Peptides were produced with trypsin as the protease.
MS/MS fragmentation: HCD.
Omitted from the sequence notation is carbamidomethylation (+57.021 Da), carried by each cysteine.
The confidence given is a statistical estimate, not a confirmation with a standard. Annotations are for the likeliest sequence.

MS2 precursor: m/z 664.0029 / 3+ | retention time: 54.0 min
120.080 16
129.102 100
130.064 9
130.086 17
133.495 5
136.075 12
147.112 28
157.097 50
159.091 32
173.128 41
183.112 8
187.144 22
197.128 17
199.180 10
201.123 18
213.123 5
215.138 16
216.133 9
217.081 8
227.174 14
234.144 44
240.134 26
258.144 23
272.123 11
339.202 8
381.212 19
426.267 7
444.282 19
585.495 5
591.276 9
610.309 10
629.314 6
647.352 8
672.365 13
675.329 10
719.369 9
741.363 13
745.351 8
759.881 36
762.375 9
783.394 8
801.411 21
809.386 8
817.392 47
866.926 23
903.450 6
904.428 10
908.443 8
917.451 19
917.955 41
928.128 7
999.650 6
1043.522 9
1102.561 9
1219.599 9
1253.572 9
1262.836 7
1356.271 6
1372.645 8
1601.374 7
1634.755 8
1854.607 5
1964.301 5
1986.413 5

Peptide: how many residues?
The peptide is 16 residues long.

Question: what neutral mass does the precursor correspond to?
1988.987 Da, found by subtracting 1.00728 from the m/z and multiplying the difference by 3.

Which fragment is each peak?
* 120.080 = immonium F
* 129.102 = a1
* 130.086 = y1-NH3
* 136.075 = immonium Y
* 147.112 = y1
* 157.097 = b1
* 173.128 = int(TV-CO)
* 183.112 = int(TV-H2O)
* 201.123 = int(TV)
* 216.133 = y2-H2O
* 234.144 = y2
* 240.134 = b2-H2O
* 258.144 = b2
* 272.123 = int(VDG)
* 339.202 = b3-H2O
* 381.212 = y3
* 610.309 = y9++
* 759.881 = y12++
* 817.392 = y13++
* 866.926 = y14++
* 908.443 = y15-H2O++
* 917.451 = y15++
* 917.955 = y15++ isotope
* 1219.599 = y9

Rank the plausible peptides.
(+43.01)-LTVDGLEKERDFYFSK
Chance of being right: 99%

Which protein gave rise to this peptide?
Microtubule-associated protein RP/EB family member 3 (MAPRE3, Q9UPY8), residues 214 to 229.

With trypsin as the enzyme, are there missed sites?
missed=2; after K8 and R10.